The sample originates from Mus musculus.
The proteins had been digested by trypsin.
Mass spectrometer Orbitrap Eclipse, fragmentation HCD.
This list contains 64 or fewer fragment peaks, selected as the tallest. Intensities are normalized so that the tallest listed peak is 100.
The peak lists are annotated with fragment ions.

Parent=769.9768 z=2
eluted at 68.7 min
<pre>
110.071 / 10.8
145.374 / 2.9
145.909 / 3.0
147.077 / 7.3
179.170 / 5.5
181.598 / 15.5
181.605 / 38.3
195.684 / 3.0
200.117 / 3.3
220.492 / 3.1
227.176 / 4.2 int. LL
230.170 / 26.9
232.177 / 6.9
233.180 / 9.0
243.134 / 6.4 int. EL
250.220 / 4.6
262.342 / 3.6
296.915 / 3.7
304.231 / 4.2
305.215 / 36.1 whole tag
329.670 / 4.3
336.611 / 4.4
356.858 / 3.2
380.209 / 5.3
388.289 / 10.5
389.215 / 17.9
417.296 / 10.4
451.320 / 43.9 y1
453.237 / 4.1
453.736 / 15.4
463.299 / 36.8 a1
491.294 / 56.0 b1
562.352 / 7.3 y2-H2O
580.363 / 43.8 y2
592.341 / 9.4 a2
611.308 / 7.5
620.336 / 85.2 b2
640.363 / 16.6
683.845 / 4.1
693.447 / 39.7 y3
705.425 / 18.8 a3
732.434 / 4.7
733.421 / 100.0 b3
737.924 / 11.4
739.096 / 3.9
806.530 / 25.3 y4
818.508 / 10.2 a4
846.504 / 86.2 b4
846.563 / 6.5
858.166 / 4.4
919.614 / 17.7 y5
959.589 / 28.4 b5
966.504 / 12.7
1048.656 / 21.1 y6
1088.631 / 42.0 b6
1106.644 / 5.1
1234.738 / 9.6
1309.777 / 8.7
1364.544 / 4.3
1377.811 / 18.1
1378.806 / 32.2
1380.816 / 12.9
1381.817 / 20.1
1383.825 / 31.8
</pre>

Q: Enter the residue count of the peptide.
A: The peptide has 7 residues.

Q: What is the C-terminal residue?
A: K = lysine.

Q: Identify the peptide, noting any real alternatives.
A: [TMTpro]-WELLLEK[TMTpro] - high

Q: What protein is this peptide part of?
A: Spectrin alpha chain, non-erythrocytic 1 (Sptan1, P16546), residues 131 to 137.